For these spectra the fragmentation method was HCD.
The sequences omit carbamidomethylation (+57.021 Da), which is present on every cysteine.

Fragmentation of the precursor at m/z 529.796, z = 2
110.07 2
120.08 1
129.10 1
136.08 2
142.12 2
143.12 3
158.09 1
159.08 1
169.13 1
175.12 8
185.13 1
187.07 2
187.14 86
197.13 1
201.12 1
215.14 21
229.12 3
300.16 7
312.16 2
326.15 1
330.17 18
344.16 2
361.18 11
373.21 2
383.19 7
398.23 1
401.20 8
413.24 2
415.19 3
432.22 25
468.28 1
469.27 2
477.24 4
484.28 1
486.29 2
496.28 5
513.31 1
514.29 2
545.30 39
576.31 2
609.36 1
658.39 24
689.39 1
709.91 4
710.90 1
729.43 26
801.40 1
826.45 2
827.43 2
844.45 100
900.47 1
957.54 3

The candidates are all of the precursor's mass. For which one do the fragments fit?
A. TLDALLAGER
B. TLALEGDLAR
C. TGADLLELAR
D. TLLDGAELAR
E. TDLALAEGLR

A
For the b and y ions, the match counts are 12 for A, 4 for B, 3 for C, 4 for D and 8 for E.

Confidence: 99%
Labelled peaks: y1-NH3 at 158.09; int DA-CO at 159.08; y1 at 175.12; int AL at 185.13; int DA at 187.07; a2 at 187.14; b2-H2O at 197.13; int LD-CO at 201.12; b2 at 215.14; int LD at 229.12; int LDA at 300.16; b3-H2O at 312.16; b3 at 330.17; y3-NH3 at 344.16; y3 at 361.18; a4 at 373.21; b4-H2O at 383.19; b4 at 401.20; int LDAL at 413.24; y4-NH3 at 415.19; y4 at 432.22; a5 at 486.29; b5-H2O at 496.28; b5 at 514.29; y5 at 545.30; b6-H2O at 609.36; y6 at 658.39; y7 at 729.43; y8-H2O at 826.45; y8-NH3 at 827.43; y8 at 844.45; y9 at 957.54